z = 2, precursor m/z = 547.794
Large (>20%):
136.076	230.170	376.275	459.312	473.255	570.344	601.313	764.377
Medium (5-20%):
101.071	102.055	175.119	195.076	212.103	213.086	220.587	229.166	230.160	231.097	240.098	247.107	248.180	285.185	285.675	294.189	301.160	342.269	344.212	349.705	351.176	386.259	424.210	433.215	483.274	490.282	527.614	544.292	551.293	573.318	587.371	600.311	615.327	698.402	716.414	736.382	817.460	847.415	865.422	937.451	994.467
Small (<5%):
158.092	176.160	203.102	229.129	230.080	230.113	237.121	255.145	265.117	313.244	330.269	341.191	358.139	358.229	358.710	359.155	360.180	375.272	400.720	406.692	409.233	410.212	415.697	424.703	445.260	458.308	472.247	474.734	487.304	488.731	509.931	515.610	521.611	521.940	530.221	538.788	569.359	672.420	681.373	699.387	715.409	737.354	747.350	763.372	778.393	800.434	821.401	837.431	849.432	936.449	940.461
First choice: [TMT6plex]-QADAYAAR (prob. 98%)
Formula: C44[13C]4H76N13[15N]O15
Explained intensity: 27%
Bond coverage: 6 of 7
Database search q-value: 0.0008
Observed mass: 1093.573 Da
Order taken from the database: A2-D3
Marked peaks: y1 at 175.119 | y5 at 551.293 | y7 at 737.354 | b1 at 358.229 | b3 at 544.292 | b4 at 615.327 | b5 at 778.393 | b6 at 849.432 | y1-NH3 at 158.092 | y2-NH3 at 229.129 | y7-H2O++ at 360.180 | precursor-H2O++ at 538.788 | immonium Q at 101.071 | immonium Y at 136.076 | tag ion at 230.170

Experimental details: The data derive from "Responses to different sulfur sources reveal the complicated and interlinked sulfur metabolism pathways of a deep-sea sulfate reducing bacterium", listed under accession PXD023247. The biological material was derived from Oceanidesulfovibrio marinus. The sample: run type: fraction series; strain: CS1; material: cells. Cleavage enzyme: trypsin. MS2 spectra: HCD, acquired on Q Exactive Plus.